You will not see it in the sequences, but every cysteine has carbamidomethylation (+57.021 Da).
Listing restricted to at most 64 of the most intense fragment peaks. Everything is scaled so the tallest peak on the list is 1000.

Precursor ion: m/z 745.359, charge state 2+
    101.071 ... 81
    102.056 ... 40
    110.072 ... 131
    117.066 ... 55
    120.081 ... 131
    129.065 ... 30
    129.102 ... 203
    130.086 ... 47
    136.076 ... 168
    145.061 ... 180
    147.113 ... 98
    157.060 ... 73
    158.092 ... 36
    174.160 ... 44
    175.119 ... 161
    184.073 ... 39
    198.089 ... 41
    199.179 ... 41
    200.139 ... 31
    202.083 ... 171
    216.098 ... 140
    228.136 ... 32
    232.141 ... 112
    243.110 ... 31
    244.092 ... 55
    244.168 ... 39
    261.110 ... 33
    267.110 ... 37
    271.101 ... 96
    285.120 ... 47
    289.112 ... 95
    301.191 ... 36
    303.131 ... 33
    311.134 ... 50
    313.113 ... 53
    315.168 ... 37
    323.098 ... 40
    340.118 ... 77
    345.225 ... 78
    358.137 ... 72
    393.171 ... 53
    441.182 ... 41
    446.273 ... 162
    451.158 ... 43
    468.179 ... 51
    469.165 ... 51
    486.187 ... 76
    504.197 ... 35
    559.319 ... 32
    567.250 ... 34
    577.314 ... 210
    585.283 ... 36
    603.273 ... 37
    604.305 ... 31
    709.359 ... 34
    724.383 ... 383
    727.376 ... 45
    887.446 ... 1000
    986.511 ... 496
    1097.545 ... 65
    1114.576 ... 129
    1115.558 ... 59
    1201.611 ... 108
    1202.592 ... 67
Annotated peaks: [(175.119, "y(1)"), (232.141, "y(2)"), (345.225, "y(3)"), (446.273, "y(4)"), (577.314, "y(5)"), (724.383, "y(6)"), (887.446, "y(7)"), (986.511, "y(8)"), (1114.576, "y(9)"), (1201.611, "y(10)"), (145.061, "b(2)"), (202.083, "b(3)"), (289.112, "b(4)"), (603.273, "b(7)"), (158.092, "y(1)-NH3"), (1097.545, "y(9)-NH3"), (184.073, "b(3)-H2O"), (271.101, "b(4)-H2O"), (358.137, "b(5)-H2O"), (117.066, "a(2)"), (198.089, "internal-SQ-H2O"), (200.139, "internal-QV-CO"), (216.098, "internal-SQ"), (228.136, "internal-QV"), (285.120, "internal-SSQ-H2O"), (303.131, "internal-SSQ"), (315.168, "internal-SQV"), (101.071, "imm. Q"), (120.081, "imm. F"), (136.076, "imm. Y")]
Assignment: SGGSSQVYFMTLGR (confident, 99%)
Chemical formula: C64H100N18O21S; Share of listed intensity explained: 71%; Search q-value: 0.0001; Protein match: non-specific serine/threonine protein kinase (Map4k4, A0A0G2K7W4); Position in protein: 1363-1376; Order not shown by the fragments: S1-G2

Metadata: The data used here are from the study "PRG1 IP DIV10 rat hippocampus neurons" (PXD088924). Sample from Rattus norvegicus. The sample: material: primary hippocampal neurons, immunoprecipitate; time: 10 days in vitro. Proteins were cut into peptides with trypsin. Instrument: Q Exactive HF-X. Where isotope peaks gave a fragment's charge, it was converted to its singly charged m/z.